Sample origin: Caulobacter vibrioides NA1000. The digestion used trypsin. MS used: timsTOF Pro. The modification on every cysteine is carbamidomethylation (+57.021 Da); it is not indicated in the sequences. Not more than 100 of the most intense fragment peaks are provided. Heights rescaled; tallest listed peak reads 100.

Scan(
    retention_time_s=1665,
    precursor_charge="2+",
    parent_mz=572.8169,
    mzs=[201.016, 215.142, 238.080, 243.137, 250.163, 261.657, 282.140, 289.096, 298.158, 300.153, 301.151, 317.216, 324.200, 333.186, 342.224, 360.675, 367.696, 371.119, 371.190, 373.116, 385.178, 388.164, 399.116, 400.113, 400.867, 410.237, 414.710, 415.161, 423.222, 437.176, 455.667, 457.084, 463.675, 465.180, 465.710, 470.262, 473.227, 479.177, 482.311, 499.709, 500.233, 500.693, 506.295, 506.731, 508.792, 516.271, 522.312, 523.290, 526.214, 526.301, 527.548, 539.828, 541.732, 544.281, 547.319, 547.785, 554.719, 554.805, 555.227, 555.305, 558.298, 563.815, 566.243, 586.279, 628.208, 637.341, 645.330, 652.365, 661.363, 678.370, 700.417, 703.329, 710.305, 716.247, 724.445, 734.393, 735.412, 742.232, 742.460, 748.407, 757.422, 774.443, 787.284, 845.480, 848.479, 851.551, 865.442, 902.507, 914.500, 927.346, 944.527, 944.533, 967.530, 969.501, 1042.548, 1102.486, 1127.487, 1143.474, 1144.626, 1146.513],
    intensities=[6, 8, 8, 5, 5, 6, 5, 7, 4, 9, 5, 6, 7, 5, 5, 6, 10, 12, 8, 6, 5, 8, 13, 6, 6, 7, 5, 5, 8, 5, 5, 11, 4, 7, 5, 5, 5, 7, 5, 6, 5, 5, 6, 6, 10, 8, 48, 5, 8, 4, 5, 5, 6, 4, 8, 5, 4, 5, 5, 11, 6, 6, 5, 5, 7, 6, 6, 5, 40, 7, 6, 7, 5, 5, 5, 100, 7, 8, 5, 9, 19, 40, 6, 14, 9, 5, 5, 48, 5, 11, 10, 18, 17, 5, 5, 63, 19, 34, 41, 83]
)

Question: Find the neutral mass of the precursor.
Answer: Evaluating 2 × (m/z − 1.00728) gives 1143.619 Da.

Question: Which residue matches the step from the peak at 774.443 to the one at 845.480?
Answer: For a gap of 71.037, the match is alanine (A), with residue mass 71.037.

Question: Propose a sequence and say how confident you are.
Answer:
* LEGALNTLSAR (0.99)

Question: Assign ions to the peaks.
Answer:
y3: 333.186
y5: 547.319
y6: 661.363
y7: 774.443
y8: 845.480
y9: 902.507
y10++: 516.271
b2: 243.137
b3: 300.153
b4: 371.190
y7-NH3: 757.422
b3-H2O: 282.140
a2: 215.142
precursor-H2O++: 563.815
precursor: 1144.626